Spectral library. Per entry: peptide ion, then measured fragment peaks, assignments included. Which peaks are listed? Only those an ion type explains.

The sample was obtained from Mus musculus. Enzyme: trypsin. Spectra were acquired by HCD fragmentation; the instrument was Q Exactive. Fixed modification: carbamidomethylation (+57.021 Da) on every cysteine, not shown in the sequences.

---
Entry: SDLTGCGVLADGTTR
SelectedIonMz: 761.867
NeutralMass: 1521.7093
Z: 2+
MZ: [175.118, 215.140, 434.237, 549.261, 620.300, 733.383, 889.475, 1049.491, 1106.533]
I: [10, 11, 86, 17, 58, 100, 81, 25, 80]
label: ["y1", "internal LT", "y4", "y5", "y6", "y7", "y9", "y10", "y11"]
Confidence: very strong

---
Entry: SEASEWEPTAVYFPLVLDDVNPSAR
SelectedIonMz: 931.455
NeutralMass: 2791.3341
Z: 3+
MZ: [211.144, 217.083, 310.212, 430.241, 544.285, 643.352, 758.383, 873.409, 986.489, 1085.548, 1088.469, 1169.518, 1187.536, 1198.627, 1295.695, 1350.594, 1605.800]
I: [24, 12, 24, 43, 32, 37, 36, 94, 100, 62, 7, 11, 25, 10, 80, 11, 9]
label: ["internal PL", "b2", "internal PLV", "y4", "y5", "y6", "y7", "y8", "y9", "y10", "b10", "b11-H2O", "b11", "y11", "y12", "b12", "y14"]
Confidence: very strong